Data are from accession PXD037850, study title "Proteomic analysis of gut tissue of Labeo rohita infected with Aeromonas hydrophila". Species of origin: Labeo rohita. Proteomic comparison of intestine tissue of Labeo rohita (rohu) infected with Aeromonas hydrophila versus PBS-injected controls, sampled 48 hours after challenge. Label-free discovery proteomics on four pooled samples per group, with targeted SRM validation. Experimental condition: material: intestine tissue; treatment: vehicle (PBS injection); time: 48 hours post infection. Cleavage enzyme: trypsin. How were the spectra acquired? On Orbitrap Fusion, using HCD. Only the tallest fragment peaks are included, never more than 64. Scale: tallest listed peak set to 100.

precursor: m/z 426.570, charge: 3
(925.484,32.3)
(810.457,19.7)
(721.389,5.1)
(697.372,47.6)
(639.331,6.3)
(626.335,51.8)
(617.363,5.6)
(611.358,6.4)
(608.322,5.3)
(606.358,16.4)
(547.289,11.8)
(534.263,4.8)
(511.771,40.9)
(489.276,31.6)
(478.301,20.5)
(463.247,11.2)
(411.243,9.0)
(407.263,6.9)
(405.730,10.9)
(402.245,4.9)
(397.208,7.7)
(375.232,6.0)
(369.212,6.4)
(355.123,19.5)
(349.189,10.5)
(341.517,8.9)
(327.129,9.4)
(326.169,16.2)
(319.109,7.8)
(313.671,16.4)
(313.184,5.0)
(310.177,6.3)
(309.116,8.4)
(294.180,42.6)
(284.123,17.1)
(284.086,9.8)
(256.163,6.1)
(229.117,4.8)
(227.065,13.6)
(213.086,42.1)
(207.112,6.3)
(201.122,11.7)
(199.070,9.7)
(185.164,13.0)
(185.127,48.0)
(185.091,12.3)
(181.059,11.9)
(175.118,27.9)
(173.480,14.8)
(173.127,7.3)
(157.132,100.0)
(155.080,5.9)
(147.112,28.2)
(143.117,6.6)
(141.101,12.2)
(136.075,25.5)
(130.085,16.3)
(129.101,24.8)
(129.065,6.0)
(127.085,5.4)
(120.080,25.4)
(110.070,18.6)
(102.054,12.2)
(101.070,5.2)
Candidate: ALAPDLAHSNIR
Confidence in the match: 0.99
Runners-up: none in contention
Mods: none; Matched intensity: 58%; Bonds covered: 9 of 11; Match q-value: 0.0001; Protein match: Dehydrogenase reductase SDR family member 4-like protein (H4Q32_001745, A0ABQ8MIU2); Residues: 193-204; Protein's organism: Labeo rohita; Residues whose order the peaks leave open: A1-L2, N10-I11
Fragment assignments: immonium H (110.070), a2 (157.132), y1 (175.118), int PD-28 (185.091), b2 (185.127), int DL-28 (201.122), int PD (213.086), int DL (229.117), b3 (256.163), int APD (284.123), y5^2 (313.671), int PDL (326.169), y9^3 (341.517), y6^2 (349.189), int LAPD (397.208), y3 (402.245), y7^2 (405.730), y8^2 (463.247), y4 (489.276), y9^2 (511.771), int PDLAH (534.263), y10^2 (547.289), y5-18 (608.322), y5 (626.335), y6 (697.372), y7 (810.457), y8 (925.484)
Another precursor seems to contribute: EDGAAIFK, 2+, precursor 425.72. Ions: y1 (147.112), y2 (294.180), y3 (407.263), y4 (478.301), y6 (606.358), y7 (721.389)